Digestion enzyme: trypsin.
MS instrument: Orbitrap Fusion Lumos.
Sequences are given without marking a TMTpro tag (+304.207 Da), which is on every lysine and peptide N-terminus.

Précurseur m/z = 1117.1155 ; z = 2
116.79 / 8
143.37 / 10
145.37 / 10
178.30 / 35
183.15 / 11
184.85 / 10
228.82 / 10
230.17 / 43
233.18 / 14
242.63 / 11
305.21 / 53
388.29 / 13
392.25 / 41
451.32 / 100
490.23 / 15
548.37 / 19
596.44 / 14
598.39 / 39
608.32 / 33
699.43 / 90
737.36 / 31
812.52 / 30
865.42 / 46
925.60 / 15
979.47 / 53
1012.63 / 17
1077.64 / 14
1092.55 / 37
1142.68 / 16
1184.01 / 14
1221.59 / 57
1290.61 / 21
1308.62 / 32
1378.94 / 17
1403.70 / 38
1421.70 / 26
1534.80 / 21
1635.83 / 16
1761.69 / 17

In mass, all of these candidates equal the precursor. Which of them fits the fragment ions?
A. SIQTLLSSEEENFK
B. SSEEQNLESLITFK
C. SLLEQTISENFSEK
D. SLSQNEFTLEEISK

B (SSEEQNLESLITFK). b and y ions with a match: 4 for A, 17 for B, 2 for C and 2 for D.

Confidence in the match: 99%
Fragment annotation: y1 (451.32), y3 (699.43), b8 (1221.59), tag ion (305.21), b6 (979.47), b5 (865.42), b1 (392.25), y2 (598.39), b10-H2O (1403.70), b7 (1092.55), b3 (608.32), b9 (1308.62), b4 (737.36), y4 (812.52), b10 (1421.70), b9-H2O (1290.61), b11 (1534.80), y6 (1012.63), b12 (1635.83), y5 (925.60)